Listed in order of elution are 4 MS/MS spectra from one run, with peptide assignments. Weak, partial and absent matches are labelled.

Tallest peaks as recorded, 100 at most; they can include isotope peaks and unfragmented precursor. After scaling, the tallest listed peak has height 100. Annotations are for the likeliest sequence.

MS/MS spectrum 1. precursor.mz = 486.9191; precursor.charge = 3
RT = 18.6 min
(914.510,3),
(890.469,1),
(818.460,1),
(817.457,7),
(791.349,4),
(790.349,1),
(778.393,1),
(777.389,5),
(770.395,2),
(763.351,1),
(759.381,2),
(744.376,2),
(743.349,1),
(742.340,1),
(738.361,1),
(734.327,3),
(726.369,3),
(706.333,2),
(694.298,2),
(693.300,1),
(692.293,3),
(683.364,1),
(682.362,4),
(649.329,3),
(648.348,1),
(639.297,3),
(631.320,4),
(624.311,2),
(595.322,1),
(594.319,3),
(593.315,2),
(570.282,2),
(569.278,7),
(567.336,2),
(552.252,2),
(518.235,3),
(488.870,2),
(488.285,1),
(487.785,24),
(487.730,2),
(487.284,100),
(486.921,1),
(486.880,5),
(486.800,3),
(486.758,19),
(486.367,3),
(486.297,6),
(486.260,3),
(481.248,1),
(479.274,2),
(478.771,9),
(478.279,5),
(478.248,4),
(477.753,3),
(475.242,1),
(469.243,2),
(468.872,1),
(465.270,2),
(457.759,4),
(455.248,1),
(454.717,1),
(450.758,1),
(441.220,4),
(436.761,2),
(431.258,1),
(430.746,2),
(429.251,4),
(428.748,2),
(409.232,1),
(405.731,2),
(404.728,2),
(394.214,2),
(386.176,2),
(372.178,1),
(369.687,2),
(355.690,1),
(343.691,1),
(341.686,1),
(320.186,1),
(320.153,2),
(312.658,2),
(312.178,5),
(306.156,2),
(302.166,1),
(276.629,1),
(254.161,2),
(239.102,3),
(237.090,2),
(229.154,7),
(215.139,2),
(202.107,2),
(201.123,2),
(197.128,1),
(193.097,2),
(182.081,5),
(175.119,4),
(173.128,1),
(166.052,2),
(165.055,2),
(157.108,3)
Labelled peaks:
175.119: y1
312.178: y2
441.220: y3
569.278: y4
682.362: y5
341.686: y5(2+)
649.329: b5
777.389: b6
890.469: b7
157.108: y1-H2O
552.252: y4-NH3
276.629: y4-NH3(2+)
518.235: b4-H2O
631.320: b5-H2O
759.381: b6-H2O
481.248: prec-NH3(3+)
486.921: prec(3+)
570.282: y4 iso1
683.364: y5 iso1
778.393: b6 iso1
Possible identities:
#1 EYRSLQLQEHR (confidence 0.99)

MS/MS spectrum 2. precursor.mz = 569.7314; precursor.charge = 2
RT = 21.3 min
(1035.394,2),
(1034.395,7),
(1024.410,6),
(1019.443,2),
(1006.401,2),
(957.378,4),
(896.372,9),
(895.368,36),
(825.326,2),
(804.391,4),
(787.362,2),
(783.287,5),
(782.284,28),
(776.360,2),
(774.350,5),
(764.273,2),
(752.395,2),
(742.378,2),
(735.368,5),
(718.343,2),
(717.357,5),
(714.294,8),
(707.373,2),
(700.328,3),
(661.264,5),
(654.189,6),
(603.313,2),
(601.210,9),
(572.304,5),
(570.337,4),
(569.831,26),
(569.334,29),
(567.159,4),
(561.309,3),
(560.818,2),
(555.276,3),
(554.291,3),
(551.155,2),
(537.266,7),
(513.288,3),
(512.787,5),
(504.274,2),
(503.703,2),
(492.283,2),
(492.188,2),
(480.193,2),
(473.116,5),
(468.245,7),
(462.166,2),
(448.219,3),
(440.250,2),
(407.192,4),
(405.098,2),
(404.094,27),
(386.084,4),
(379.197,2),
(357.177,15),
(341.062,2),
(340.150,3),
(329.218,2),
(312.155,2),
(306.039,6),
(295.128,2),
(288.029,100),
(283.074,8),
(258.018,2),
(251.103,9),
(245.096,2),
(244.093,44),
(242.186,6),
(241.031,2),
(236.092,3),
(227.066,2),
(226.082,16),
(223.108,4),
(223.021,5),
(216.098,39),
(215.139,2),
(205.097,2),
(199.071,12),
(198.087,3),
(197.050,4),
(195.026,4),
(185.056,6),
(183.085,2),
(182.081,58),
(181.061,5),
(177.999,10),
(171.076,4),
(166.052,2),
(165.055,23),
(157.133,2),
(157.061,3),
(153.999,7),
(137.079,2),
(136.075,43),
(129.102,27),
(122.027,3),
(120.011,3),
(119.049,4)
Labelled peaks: none made
Possible identities: unidentified

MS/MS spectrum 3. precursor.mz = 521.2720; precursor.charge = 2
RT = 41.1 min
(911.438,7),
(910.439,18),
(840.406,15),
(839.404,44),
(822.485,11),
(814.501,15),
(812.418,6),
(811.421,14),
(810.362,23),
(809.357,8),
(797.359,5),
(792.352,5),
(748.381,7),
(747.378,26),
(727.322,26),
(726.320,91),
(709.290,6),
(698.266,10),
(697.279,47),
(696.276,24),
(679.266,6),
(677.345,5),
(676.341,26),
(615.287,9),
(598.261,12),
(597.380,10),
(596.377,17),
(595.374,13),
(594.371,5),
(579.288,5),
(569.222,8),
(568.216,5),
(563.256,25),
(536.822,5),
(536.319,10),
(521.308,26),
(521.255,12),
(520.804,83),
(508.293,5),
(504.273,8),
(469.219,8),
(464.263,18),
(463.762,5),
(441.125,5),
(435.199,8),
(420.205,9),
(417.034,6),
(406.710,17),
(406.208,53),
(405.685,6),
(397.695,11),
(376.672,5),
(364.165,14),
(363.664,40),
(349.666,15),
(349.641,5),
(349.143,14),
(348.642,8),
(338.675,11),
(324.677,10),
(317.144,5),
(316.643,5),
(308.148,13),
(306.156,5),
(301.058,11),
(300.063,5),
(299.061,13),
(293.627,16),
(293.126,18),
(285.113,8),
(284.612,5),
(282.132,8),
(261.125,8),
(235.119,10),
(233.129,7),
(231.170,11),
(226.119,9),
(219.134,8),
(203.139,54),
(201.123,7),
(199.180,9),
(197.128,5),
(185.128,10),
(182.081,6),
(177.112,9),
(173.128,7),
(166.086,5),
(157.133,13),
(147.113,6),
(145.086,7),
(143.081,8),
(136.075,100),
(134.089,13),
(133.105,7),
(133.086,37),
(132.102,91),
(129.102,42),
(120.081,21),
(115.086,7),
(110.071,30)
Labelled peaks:
132.102: y1
203.139: y2
261.125: b2
469.219: b4
598.261: b5
726.320: b6
363.664: b6(2+)
839.404: b7
420.205: b7(2+)
910.439: b8
185.128: y2-H2O
709.290: b6-NH3
233.129: a2
306.156: int. PAH
435.199: int. PAHE
563.256: int. PAHEQ
676.341: int. PAHEQI
110.071: immonium H
136.075: immonium Y
133.105: y1 iso1
364.165: b6(2+) iso1
677.345: int. PAHEQI iso1
727.322: b6 iso1
840.406: b7 iso1
911.438: b8 iso1
Possible identities:
#1 YPAHEQIAL (confidence 0.90)

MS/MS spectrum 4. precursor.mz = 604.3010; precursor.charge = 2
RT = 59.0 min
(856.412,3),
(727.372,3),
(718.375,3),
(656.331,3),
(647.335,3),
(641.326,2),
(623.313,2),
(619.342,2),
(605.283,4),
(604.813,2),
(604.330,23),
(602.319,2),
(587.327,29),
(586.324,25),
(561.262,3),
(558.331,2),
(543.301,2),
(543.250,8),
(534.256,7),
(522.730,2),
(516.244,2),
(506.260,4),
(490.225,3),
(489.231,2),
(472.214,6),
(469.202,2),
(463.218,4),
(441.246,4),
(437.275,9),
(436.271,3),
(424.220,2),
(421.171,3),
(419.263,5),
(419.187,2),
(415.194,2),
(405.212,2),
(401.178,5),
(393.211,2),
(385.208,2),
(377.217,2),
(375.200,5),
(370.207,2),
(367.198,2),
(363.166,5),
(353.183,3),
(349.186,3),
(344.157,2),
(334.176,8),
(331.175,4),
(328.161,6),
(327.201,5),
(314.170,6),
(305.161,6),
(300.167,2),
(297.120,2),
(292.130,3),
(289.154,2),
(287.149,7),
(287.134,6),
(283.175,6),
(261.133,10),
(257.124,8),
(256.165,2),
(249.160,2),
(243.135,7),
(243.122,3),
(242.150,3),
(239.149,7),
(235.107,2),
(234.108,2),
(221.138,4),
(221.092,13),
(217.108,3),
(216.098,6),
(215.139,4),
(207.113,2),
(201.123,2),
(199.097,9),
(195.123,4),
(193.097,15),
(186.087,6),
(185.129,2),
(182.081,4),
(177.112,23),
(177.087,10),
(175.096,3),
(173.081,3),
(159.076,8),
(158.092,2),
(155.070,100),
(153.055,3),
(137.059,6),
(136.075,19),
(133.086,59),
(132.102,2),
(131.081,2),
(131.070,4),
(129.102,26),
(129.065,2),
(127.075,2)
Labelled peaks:
177.087: y2
234.108: y3
419.187: y5
490.225: y6
561.262: y7
221.092: b2
334.176: b3
463.218: b4
534.256: b5
647.335: b6
718.375: b7
159.076: y2-H2O
216.098: y3-H2O
287.134: y4-H2O
401.178: y5-H2O
472.214: y6-H2O
543.250: y7-H2O
656.331: y8-H2O
727.372: y9-H2O
856.412: y10-H2O
516.244: b5-H2O
193.097: a2
506.260: a5
619.342: a6
256.165: int. ALA
257.124: int. AAN
314.170: int. IEA
327.201: int. ALAA
328.161: int. AANA
344.157: int. NAGT
370.207: int. LAAN
385.208: int. EALA
136.075: immonium Y
Possible identities:
#1 GYIEALAANAGTG (confidence 0.99)

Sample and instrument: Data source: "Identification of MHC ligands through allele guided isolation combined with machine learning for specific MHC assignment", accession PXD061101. Taxonomy: Homo sapiens. The study tests how the acetonitrile concentration used to elute MHC class I ligands from C18 cartridges changes which ligands are recovered, including modified peptides and allele-specific ligands. Immunoprecipitated MHC eluates from one cell line lysate were split and eluted with 5%, 20%, 35%, 50% acetonitrile or a sequential mix. The data also support a new MHC class I ligand prediction algorithm. W6/32 immunoprecipitation of MHC class I from CHAPS lysates, TFA elution, split onto C18 Sep-Pak with 5/20/35/50% ACN or sequential elution, C18 desalting; nanoLC (EASY-nLC 1200, C18-AQ, 44 min) on Orbitrap Exploris 480 / Q Exactive, DDA. The sample: strain: LP-1; material: cell line MHC class I immunopeptides; extract: sequential acetonitrile elution (mix). Protease treatment was omitted before the peptides were measured. Fragmentation by HCD.